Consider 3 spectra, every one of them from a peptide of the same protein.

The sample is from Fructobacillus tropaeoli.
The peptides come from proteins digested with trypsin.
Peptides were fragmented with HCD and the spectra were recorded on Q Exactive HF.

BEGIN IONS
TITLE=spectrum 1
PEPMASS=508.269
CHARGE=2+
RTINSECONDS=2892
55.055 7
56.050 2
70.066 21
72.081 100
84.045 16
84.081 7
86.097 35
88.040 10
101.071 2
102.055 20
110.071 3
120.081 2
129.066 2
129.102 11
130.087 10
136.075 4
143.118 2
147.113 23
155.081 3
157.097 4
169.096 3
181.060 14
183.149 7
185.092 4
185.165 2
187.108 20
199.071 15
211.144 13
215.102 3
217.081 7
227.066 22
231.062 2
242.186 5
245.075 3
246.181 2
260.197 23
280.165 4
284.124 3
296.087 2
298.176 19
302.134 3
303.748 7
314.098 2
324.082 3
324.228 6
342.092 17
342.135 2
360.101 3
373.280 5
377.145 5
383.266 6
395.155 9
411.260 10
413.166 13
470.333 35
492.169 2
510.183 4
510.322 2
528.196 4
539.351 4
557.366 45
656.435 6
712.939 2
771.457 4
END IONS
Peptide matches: {"EDDVSPLLK": "99%"}
Assigned peaks: {"y1": 147.11, "y2": 260.20, "y3": 373.28, "y4": 470.33, "y5": 557.37, "y6": 656.44, "y7": 771.46, "b2": 245.08, "b3": 360.10, "y1-H2O": 129.10, "y1-NH3": 130.09, "y2-H2O": 242.19, "y5-H2O": 539.35, "b2-H2O": 227.07, "b3-H2O": 342.09, "b5-H2O": 528.20, "a1": 102.06, "a2": 217.08, "int. SP-CO": 157.10, "int. VS-H2O": 169.10, "int. PL-CO": 183.15, "int. SP": 185.09, "int. VS": 187.11, "int. PL": 211.14, "int. DV": 215.10, "int. DD": 231.06, "int. SPL-H2O": 280.17, "int. DVS-H2O": 284.12, "int. SPL": 298.18, "int. DVS": 302.13, "int. PLL": 324.23, "int. SPLL": 411.26, "imm. P": 70.07, "imm. V": 72.08, "imm. E-H2O": 84.05, "imm. K-NH3": 84.08, "imm. L/I": 86.10, "imm. D": 88.04}

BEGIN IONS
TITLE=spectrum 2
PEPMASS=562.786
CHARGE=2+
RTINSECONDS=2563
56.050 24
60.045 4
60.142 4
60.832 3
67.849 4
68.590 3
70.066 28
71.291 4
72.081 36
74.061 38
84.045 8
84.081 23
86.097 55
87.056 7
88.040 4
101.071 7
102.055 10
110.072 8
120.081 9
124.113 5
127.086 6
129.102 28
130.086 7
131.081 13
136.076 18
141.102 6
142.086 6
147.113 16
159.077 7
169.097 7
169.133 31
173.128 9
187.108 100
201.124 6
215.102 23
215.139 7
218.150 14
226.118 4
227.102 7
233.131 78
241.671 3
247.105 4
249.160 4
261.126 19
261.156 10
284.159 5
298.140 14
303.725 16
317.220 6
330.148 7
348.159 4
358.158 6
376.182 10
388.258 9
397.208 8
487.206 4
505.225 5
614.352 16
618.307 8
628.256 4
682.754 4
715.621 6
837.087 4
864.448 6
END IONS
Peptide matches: {"M(+15.99)ISYPEAVAK": "99%"}
Assigned peaks: {"y1": 147.11, "y2": 218.15, "y3": 317.22, "y4": 388.26, "y6": 614.35, "y8": 864.45, "b2": 261.13, "b3": 348.16, "y1-H2O": 129.10, "y1-NH3": 130.09, "y2-NH3": 201.12, "b3-CH4SO": 284.16, "b3-H2O": 330.15, "a2": 233.13, "int. PEA": 298.14, "int. PEAV": 397.21, "imm. S": 60.05, "imm. P": 70.07, "imm. V": 72.08, "imm. E-H2O": 84.05, "imm. K-NH3": 84.08, "imm. L/I": 86.10, "imm. E": 102.06, "imm. Y": 136.08}

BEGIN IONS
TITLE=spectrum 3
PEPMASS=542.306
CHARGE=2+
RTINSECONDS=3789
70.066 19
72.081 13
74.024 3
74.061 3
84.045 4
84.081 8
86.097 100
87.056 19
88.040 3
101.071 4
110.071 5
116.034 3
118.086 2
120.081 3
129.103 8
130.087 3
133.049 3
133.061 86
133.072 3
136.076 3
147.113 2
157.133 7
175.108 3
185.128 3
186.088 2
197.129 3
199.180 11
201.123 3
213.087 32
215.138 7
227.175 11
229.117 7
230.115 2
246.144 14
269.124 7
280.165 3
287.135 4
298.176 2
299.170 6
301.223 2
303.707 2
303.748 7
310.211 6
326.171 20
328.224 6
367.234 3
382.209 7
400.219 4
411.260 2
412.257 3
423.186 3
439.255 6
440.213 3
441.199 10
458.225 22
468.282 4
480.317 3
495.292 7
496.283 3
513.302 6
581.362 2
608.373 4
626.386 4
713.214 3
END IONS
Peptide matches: {"LLGQTLPDLN": "99%"}
Assigned peaks: {"y1": 133.06, "y2": 246.14, "y4": 458.23, "b2": 227.18, "b4": 412.26, "b5": 513.30, "b6": 626.39, "y1-NH3": 116.03, "y2-NH3": 229.12, "y4-H2O": 440.21, "y4-NH3": 441.20, "b5-H2O": 495.29, "b6-H2O": 608.37, "a2": 199.18, "int. GQ": 186.09, "int. TL-H2O": 197.13, "int. PD": 213.09, "int. TL": 215.14, "int. QT": 230.12, "int. GQT-H2O": 269.12, "int. GQT": 287.14, "int. LGQ": 299.17, "int. LPD": 326.17, "int. LGQT": 400.22, "int. LPDL": 439.26, "imm. P": 70.07, "imm. T": 74.06, "imm. Q-NH3": 84.05, "imm. L/I": 86.10, "imm. N": 87.06, "imm. D": 88.04, "imm. Q": 101.07}

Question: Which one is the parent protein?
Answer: UDP-N-acetylmuramate--L-alanine ligase (murC, A0ABN9YP13).

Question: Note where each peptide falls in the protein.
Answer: MISYPEAVAK (90-99), EDDVSPLLK (403-411), LLGQTLPDLN (435-444).

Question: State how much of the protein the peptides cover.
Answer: Sequence coverage: 29/444 residues, 7%.